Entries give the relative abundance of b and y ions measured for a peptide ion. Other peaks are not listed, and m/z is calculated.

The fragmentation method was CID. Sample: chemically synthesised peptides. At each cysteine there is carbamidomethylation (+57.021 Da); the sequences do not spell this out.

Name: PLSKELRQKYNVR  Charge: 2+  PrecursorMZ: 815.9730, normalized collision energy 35
274.187 / 30 y2, 298.176 / 30 b3, 388.230 / 40 y3, 426.271 / 50 b4, 482.278 / 30 y7^2+, 538.820 / 350 y8^2+, 540.830 / 30 b9^2+, 551.294 / 80 y4
555.314 / 40 b5, 603.341 / 30 y9^2+, 622.362 / 20 b10^2+, 667.389 / 20 y10^2+, 668.398 / 110 b6, 679.389 / 170 y5, 710.905 / 50 y11^2+, 728.917 / 210 b12^2+
767.447 / 350 y12^2+, 807.447 / 999 y6, 824.499 / 70 b7, 952.557 / 50 b8, 963.548 / 10 y7, 1076.632 / 90 y8, 1080.652 / 70 b9, 1205.675 / 10 y9
1243.716 / 50 b10, 1357.759 / 20 b11, 1456.827 / 150 b12

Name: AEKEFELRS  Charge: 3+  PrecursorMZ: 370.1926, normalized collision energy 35
188.121 / 80 y3^2+, 201.087 / 160 b2, 262.151 / 80 y2, 303.150 / 50 b5^2+, 326.177 / 50 y5^2+, 329.182 / 20 b3, 375.235 / 220 y3, 424.213 / 20 b7^2+
454.745 / 999 y7^2+, 458.225 / 30 b4, 502.264 / 50 b8^2+, 504.278 / 140 y4, 519.267 / 310 y8^2+, 605.293 / 50 b5, 734.336 / 20 b6, 780.389 / 20 y6

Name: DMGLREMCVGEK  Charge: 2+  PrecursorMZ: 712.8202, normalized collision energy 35
276.155 / 10 y2, 304.096 / 10 b3, 333.177 / 140 y3, 432.245 / 110 y4, 497.201 / 20 b8^2+, 573.281 / 20 b5, 575.246 / 10 b10^2+, 589.786 / 50 y10^2+
592.276 / 40 y5, 639.767 / 10 b11^2+, 655.307 / 999 y11^2+, 702.324 / 40 b6, 723.316 / 30 y6, 833.364 / 60 b7, 852.359 / 30 y7, 993.395 / 80 b8
1008.460 / 20 y8, 1092.464 / 150 b9, 1149.485 / 60 b10, 1278.528 / 180 b11

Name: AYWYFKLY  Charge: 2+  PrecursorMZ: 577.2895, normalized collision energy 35
182.081 / 140 y1, 235.108 / 210 b2, 295.165 / 240 y2, 421.187 / 350 b3, 423.260 / 160 y3, 430.211 / 70 b6^2+, 460.239 / 919 y6^2+, 486.753 / 350 b7^2+
541.771 / 90 y7^2+, 570.329 / 310 y4, 584.250 / 40 b4, 731.319 / 280 b5, 733.392 / 789 y5, 859.414 / 270 b6, 919.471 / 999 y6, 972.498 / 709 b7

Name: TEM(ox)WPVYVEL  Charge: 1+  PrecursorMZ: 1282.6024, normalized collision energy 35
564.212 / 30 b4, 719.397 / 380 y6, 760.333 / 150 b6, 905.477 / 340 y7, 923.397 / 310 b7, 1022.465 / 999 b8, 1052.512 / 130 y8, 1151.508 / 559 b9

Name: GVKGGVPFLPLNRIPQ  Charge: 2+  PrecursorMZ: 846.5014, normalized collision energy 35
244.129 / 20 y2, 342.214 / 140 b4, 399.235 / 20 b5, 498.303 / 280 b6, 513.314 / 10 y4, 595.356 / 20 b7, 627.357 / 20 y5, 647.388 / 30 y11^2+
668.398 / 20 b13^2+, 724.940 / 90 b14^2+, 742.425 / 20 b8, 768.456 / 80 y14^2+, 773.467 / 100 b15^2+, 837.494 / 230 y7, 855.509 / 90 b9, 950.578 / 60 y8
952.561 / 30 b10, 1065.646 / 10 b11, 1097.647 / 30 y9, 1179.688 / 20 b12, 1194.699 / 999 y10, 1293.768 / 20 y11, 1335.790 / 10 b13, 1350.789 / 20 y12
1407.811 / 70 y13, 1448.874 / 140 b14

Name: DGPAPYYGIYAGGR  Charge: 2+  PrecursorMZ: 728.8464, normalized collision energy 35
270.108 / 70 b3, 289.162 / 30 y3, 341.146 / 110 b4, 360.199 / 90 y4, 428.719 / 10 y8^2+, 438.198 / 20 b5, 510.251 / 10 y9^2+, 523.262 / 120 y5
558.777 / 350 y10^2+, 594.296 / 20 y11^2+, 601.262 / 60 b6, 636.346 / 40 y6, 642.822 / 170 y12^2+, 671.333 / 120 y13^2+, 693.368 / 230 y7, 764.325 / 90 b7
821.346 / 20 b8, 856.431 / 140 y8, 934.430 / 60 b9, 1019.495 / 50 y9, 1097.494 / 220 b10, 1116.547 / 999 y10, 1168.531 / 40 b11, 1187.584 / 20 y11
1282.574 / 20 b13

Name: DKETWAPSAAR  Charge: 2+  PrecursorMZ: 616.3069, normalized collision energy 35
244.129 / 120 b2, 246.156 / 10 y2, 286.661 / 20 y6^2+, 373.172 / 240 b3, 404.225 / 30 y4, 430.225 / 20 y8^2+, 474.219 / 200 b4, 501.278 / 999 y5
529.251 / 10 b10^2+, 558.793 / 410 y10^2+, 572.315 / 919 y6, 660.299 / 320 b5, 731.336 / 380 b6, 758.394 / 679 y7, 828.389 / 20 b7, 859.442 / 739 y8
986.458 / 10 b9, 988.485 / 529 y9, 1057.495 / 30 b10

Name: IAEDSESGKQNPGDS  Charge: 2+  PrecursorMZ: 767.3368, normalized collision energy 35
314.171 / 20 b3, 375.151 / 410 y4, 429.198 / 40 b4, 489.194 / 80 y5, 516.230 / 30 b5, 580.265 / 30 b11^2+, 610.755 / 10 y12^2+, 617.253 / 40 y6
628.791 / 40 b12^2+, 645.273 / 90 b6, 657.302 / 90 b13^2+, 675.276 / 80 y13^2+, 710.795 / 30 y14^2+, 714.815 / 999 b14^2+, 732.305 / 90 b7, 745.348 / 70 y7
789.326 / 30 b8, 802.369 / 130 y8, 889.401 / 190 y9, 917.421 / 70 b9, 1018.444 / 40 y10, 1045.480 / 120 b10, 1105.476 / 70 y11, 1159.523 / 699 b11
1220.503 / 30 y12

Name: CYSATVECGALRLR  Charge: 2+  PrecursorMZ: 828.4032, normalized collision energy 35
288.203 / 160 y2, 324.101 / 230 b2, 411.133 / 260 b3, 423.242 / 230 y7^2+, 444.304 / 70 y3, 482.170 / 70 b4, 487.764 / 70 y8^2+, 537.298 / 170 y9^2+
557.388 / 130 y4, 583.218 / 90 b5, 587.822 / 220 y10^2+, 623.340 / 220 y11^2+, 628.425 / 90 y5, 666.856 / 200 y12^2+, 682.286 / 170 b6, 684.805 / 60 b12^2+
685.447 / 300 y6, 741.347 / 110 b13^2+, 748.388 / 180 y13^2+, 811.329 / 999 b7, 845.477 / 619 y7, 971.360 / 40 b8, 974.520 / 170 y8, 1028.381 / 50 b9
1073.588 / 80 y9, 1099.418 / 50 b10, 1174.636 / 70 y10, 1212.502 / 40 b11, 1245.673 / 30 y11, 1332.705 / 100 y12, 1368.604 / 150 b12, 1481.688 / 450 b13